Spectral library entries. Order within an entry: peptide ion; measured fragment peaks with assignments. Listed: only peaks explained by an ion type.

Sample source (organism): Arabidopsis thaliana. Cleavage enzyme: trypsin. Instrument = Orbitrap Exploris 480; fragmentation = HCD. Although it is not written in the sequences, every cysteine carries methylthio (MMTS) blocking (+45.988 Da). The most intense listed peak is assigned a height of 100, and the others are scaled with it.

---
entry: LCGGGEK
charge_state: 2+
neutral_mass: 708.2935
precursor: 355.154
peakList:
  129.10: 20  # y(1)-H2O
  130.09: 9  # y(1)-NH3
  147.11: 19  # y(1)
  159.08: 2  # internal GE-CO
  172.07: 3  # internal GGG
  187.07: 7  # internal GE
  187.09: 15  # y(4)-NH3^2+
  207.03: 1  # internal CG
  235.09: 38  # a(2)
  244.09: 4  # internal GGE
  258.15: 8  # y(2)-H2O
  263.09: 4  # b(2)
  264.05: 2  # internal CGG
  276.16: 7  # y(2)
  301.12: 6  # internal GGGE
  321.07: 6  # internal CGGG
  333.18: 8  # y(3)
  390.20: 11  # y(4)
  429.21: 2  # y(5)-H2O
  447.22: 64  # y(5)
  578.21: 4  # y(6)-H2O
  596.22: 100  # y(6)
Posterior probability: 0.99